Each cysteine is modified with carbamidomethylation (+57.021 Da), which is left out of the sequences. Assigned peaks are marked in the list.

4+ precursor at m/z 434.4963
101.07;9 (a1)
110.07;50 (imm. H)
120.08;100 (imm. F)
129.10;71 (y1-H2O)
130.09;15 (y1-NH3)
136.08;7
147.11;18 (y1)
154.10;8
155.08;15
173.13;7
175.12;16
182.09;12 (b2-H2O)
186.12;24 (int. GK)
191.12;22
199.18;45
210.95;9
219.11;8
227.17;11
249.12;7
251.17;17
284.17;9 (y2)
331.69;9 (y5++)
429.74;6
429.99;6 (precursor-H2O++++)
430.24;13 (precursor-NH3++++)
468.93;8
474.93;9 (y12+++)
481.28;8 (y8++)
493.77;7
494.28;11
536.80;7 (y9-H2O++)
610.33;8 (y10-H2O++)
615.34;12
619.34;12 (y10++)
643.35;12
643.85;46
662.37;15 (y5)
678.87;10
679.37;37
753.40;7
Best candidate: QAIGKFESLVHQIHK
Confidence: high, 90%
Calculated mass: 1733.9577 Da
Error: -0.9 ppm
Share of listed intensity explained: 55%
Cleavages seen: 6 of 14
Order not shown by the fragments: Q1-I3, G4-K5, F6-E7, S8-V10, H11-I13

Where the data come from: The sample comes from Homo sapiens. Sample conditions: material: ejaculated spermatozoa. Proteins were proteolysed with trypsin. Fragmentation mode: HCD.